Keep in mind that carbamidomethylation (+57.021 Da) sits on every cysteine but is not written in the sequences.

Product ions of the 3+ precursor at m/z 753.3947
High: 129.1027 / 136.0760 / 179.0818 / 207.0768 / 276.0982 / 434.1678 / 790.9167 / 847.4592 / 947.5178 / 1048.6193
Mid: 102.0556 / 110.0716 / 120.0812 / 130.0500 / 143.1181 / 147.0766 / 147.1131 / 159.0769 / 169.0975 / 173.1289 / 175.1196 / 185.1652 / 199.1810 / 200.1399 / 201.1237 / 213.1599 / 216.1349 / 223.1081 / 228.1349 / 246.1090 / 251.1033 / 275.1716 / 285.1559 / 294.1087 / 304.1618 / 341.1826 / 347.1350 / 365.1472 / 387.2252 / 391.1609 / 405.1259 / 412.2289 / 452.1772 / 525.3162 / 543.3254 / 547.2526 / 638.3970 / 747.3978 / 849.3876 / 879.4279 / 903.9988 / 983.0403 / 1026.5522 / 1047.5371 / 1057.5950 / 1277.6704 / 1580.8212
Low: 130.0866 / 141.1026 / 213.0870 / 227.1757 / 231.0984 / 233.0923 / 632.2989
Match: [Carbamyl]-YSASIISDDSKPAELLLHGAK, probability 90%
Modifications: carbamylation on the N-terminus | Formula: C99H160N26O34 | Theoretical neutral mass: 2257.1590 Da | Precursor error: +1.4 ppm | Explained intensity: 74% | Protein match: Uncharacterized protein LOC116296656 (LOC116296656, A0A6P8I6C6) | Location: 61-81
Peak annotations:
Imm-E: 102.0556
Imm-H: 110.0716
y1-H2O+: 129.1027
y1-NH3+: 130.0866
Imm-Y: 136.0760
PA-CO internal: 141.1026
y1+: 147.1131
SA internal: 159.0769
PA internal: 169.0975
a1+: 179.0818
II-CO internal: 199.1810
y2-H2O+: 200.1399
y2-NH3+: 201.1237
b1+: 207.0768
SK internal: 216.1349
II internal: 227.1757
SAS internal: 246.1090
y3+: 275.1716
b2-H2O+: 276.0982
b2+: 294.1087
b3-H2O+: 347.1350
b3+: 365.1472
SDDS internal: 405.1259
y4+: 412.2289
b4-H2O+: 434.1678
b4+: 452.1772
y5+: 525.3162
b5-H2O+: 547.2526
y6+: 638.3970
y14++: 747.3978
y15++: 790.9167
y16++: 847.4592
y17++: 903.9988
y18++: 947.5178
y19++: 983.0403
y20++: 1026.5522
b20-H2O++: 1047.5371
y10+: 1048.6193
y15+: 1580.8212

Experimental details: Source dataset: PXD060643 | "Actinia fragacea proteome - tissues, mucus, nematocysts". The sample analysed here came from Actinia fragacea. Sample conditions: extract: SDT buffer protein extract, trypsin digest. Proteins were cut into peptides with trypsin. MS2 spectra: HCD, acquired on Q Exactive HF.